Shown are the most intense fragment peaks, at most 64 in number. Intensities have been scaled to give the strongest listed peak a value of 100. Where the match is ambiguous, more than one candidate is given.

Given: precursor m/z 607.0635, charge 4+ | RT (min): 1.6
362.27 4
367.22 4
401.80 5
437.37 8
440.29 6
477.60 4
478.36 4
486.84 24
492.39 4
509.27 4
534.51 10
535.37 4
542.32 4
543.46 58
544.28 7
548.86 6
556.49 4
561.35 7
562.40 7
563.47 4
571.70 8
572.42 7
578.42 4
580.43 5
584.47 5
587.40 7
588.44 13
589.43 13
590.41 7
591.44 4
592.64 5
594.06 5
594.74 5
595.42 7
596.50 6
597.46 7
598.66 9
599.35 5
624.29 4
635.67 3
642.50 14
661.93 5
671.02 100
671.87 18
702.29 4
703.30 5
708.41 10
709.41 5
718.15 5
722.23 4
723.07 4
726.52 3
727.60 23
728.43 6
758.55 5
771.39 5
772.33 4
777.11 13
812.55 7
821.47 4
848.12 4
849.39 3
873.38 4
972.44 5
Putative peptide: QAPDFTAAAVLGSGEIVDKFNFK
Posterior probability: 90%
Calculated monoisotopic mass: 2424.2325 Da | Precursor mass error: -3.1 ppm | Share of listed intensity explained: 48% | Cleavages seen: 5 of 22 | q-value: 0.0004 | Neutral mass: 2424.225 Da
Explained peaks: 486.84 [b(10)^2]; 534.51 [b(11)-H2O^2]; 543.46 [b(11)^2]; 571.70 [b(12)^2]; 642.50 [y(11)^2]; 671.02 [y(12)^2]; 708.41 [b(15)^2]; 727.60 [y(13)^2]; 777.11 [y(14)^2]; 873.38 [b(9)]; 972.44 [b(10)]

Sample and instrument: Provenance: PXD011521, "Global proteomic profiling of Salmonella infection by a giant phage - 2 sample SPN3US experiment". Enzyme used for proteolysis: trypsin. Tandem mass spectra were obtained on LTQ Orbitrap Velos. MS2 resolution: low (0.5 m/z tolerance).